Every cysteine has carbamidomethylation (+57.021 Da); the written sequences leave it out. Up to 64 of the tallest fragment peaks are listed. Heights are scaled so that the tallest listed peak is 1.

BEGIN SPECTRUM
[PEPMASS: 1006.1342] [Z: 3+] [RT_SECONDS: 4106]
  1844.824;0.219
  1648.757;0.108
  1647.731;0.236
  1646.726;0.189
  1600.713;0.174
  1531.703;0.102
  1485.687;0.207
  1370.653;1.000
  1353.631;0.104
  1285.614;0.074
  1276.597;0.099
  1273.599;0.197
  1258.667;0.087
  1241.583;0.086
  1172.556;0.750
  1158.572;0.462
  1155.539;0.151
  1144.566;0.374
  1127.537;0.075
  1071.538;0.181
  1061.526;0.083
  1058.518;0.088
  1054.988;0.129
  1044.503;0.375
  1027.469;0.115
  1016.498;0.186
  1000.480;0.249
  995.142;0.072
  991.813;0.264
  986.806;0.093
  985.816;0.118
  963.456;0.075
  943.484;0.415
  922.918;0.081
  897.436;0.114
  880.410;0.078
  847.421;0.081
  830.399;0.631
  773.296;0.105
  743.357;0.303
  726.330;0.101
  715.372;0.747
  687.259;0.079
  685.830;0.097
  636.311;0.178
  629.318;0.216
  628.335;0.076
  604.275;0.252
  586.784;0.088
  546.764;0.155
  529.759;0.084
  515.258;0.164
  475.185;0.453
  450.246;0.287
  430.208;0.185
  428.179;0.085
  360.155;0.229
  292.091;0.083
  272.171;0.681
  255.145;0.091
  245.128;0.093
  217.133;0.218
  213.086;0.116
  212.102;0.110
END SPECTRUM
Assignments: b2 212.102 | internal DP 213.086 | internal PF-28 217.133 | internal PF 245.128 | y2-17 255.145 | y2 272.171 | internal PFD 360.155 | internal PDSQ 428.179 | internal PGFQ 430.208 | internal PFDD 475.185 | y4 515.258 | b10^2 586.784 | y5 628.335 | b5 629.318 | y12^2 685.830 | internal PFDDPD 687.259 | y6 715.372 | b6-17 726.330 | b6 743.357 | y7 830.399 | b8-17 880.410 | b8 897.436 | y16^2 922.918 | y8 943.484 | a9 1016.498 | b9-17 1027.469 | b9 1044.503 | y9 1071.538 | a10 1144.566 | b10-17 1155.539 | y10 1158.572 | b10 1172.556 | y11 1273.599 | y12-17 1353.631 | y12 1370.653 | y13 1485.687 | b13 1531.703 | y14 1600.713 | b14 1646.726 | b14 M+1 1647.731 | y16 1844.824
Leading candidate: NPNFRNPGFQPFDDPDSQIDSLNEPR (0.99)
Modified residues: none | Precursor mass error: +2.0 ppm | Intensity explained: 78% | Taxon: Dreissena polymorpha | Neutral mass: 3015.381 Da

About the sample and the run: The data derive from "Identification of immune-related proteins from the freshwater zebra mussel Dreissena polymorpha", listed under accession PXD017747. Biological source: Dreissena polymorpha. The proteins had been digested by trypsin. The peptides were measured on Q Exactive HF.